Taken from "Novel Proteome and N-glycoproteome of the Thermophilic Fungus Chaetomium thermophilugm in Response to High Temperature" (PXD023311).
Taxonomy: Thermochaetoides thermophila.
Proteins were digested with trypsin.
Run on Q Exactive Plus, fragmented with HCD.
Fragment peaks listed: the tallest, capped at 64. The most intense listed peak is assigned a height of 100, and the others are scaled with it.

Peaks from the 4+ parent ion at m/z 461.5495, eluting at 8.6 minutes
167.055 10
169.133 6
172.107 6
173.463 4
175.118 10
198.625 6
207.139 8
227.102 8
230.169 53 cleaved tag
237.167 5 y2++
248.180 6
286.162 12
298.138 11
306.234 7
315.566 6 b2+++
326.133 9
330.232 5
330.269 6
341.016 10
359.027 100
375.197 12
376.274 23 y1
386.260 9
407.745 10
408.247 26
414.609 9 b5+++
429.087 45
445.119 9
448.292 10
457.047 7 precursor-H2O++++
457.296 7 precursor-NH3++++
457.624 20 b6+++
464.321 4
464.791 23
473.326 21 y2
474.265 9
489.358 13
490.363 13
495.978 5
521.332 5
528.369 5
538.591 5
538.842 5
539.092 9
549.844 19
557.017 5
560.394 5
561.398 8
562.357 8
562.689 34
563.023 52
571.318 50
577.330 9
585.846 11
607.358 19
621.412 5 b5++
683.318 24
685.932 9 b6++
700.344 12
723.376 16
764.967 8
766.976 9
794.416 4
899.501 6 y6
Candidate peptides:
#1 [TMT6plex]-K[TMT6plex]K[TMT6plex]PAEEPK[TMT6plex] (90%)
Elemental formula: C73[13C]16H151N15[15N]4O21
Calculated monoisotopic mass: 1842.1750 Da
Precursor error: -3.3 ppm
Matched intensity: 19%
Source protein: Uncharacterized protein (CTHT_0052820, G0SDS5)
Observed mass: 1842.169 Da